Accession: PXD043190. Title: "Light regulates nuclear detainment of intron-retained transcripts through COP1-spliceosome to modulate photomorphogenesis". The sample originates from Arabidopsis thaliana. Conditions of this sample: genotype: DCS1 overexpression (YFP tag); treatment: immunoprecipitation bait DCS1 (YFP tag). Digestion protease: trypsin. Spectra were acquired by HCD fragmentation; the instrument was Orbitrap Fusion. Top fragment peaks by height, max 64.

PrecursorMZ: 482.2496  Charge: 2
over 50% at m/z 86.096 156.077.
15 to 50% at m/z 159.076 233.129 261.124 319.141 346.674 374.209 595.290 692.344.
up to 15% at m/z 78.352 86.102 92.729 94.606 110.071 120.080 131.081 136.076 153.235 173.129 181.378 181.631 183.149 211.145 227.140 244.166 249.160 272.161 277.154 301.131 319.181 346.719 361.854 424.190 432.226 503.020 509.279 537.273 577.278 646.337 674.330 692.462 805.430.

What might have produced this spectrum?
TGLPYIYH
How sure: very high
Other possibilities: none found

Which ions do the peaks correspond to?
86.096 = imm. L/I, 110.071 = imm. H, 131.081 = a2, 136.076 = imm. Y, 156.077 = y1, 159.076 = b2, 183.149 = internal LP-CO, 211.145 = internal LP, 233.129 = internal PY-CO, 244.166 = a3, 249.160 = internal YI-CO, 261.124 = internal PY, 272.161 = b3, 277.154 = internal YI, 301.131 = y2-H2O, 319.141 = y2, 346.674 = y5++, 374.209 = internal LPY, 432.226 = y3, 537.273 = internal PYIY, 577.278 = y4-H2O, 595.290 = y4, 692.344 = y5, 805.430 = y6